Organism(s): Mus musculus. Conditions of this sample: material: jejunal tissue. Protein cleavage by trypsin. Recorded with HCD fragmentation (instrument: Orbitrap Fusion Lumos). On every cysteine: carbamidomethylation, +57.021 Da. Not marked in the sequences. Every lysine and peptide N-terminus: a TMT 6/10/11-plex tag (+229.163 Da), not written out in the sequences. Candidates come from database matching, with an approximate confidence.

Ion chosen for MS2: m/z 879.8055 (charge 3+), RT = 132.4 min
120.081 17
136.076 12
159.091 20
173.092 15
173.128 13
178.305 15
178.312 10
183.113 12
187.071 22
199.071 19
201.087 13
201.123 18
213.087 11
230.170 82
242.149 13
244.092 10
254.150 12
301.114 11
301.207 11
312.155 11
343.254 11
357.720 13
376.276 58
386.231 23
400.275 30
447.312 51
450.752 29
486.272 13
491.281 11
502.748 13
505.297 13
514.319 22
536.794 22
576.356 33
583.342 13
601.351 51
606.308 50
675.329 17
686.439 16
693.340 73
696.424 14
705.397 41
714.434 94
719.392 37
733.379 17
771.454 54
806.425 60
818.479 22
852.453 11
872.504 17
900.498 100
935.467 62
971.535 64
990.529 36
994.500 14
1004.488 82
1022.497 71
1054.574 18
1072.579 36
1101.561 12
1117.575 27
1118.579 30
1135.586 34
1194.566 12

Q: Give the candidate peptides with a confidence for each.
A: NFDSLESLISAIQGDIEEAK
Posterior probability: 99%

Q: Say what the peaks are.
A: 376.276 -> y1, 447.312 -> y2, 576.356 -> y3, 705.397 -> y4, 818.479 -> y5, 990.529 -> y7, 1118.579 -> y8, 491.281 -> b2, 606.308 -> b3, 693.340 -> b4, 806.425 -> b5, 935.467 -> b6, 1022.497 -> b7, 1135.586 -> b8, 1101.561 -> y8-17, 675.329 -> b4-18, 1004.488 -> b7-18, 1117.575 -> b8-18, 994.500 -> a7, 173.092 -> EA-28 internal, 173.128 -> SL-28 internal, 183.113 -> SL-18 internal, 201.087 -> EA internal, 201.123 -> SL internal, 242.149 -> IQ internal, 301.114 -> QGD internal, 120.081 -> F immonium, 230.170 -> cleaved tag

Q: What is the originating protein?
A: Riboflavin kinase (Rfk, Q8CFV9), residues 108 to 127.

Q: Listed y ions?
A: y1, y2, y3, y4, y5, y7 and y8.

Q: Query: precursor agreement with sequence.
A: The expected m/z is 879.8056, making the error -0.2 ppm.

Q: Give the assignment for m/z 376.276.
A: m/z 376.276 represents y1, namely the last residue (K), charge 1+.